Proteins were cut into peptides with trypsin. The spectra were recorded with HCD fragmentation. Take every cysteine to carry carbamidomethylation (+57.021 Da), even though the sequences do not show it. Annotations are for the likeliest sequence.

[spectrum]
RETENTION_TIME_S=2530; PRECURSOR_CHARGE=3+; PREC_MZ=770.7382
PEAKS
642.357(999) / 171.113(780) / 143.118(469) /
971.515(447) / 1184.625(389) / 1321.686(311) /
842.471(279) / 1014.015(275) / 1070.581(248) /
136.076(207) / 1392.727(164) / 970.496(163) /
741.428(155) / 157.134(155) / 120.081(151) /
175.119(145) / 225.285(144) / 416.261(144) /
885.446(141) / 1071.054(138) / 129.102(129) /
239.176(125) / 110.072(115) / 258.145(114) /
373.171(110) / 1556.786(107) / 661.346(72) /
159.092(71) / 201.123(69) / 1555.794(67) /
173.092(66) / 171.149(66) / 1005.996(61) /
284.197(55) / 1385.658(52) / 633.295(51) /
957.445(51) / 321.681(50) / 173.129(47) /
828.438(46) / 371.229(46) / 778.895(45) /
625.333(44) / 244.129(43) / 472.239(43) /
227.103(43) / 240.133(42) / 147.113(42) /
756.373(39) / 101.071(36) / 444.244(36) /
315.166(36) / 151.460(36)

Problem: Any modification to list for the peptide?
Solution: No, none.

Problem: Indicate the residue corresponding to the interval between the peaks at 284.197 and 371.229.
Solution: The peaks are 87.032 apart, matching serine (S) with residue mass 87.032.

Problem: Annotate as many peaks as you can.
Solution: 175.119: y1 | 416.261: y3 | 642.357: y5 | 321.681: y5++ | 741.428: y6 | 842.471: y7 | 971.515: y8 | 1070.581: y9 | 1184.625: y10 | 1321.686: y11 | 661.346: y11++ | 1392.727: y12 | 1555.794: y13 | 885.446: y15++ | 970.496: y17++ | 1014.015: y18++ | 171.113: b2 | 284.197: b3 | 371.229: b4 | 625.333: y5-NH3 | 143.118: a2 | 173.129: internal LS-CO | 201.123: internal LS | 227.103: internal PE | 240.133: internal LSG-H2O | 258.145: internal LSG | 373.171: internal SGLD | 101.071: imm(Q) | 110.072: imm(H) | 136.076: imm(Y) | 1556.786: y13 13C

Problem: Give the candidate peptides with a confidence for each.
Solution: VALSGLDVYAHNVETVPELQR
Match probability: 0.99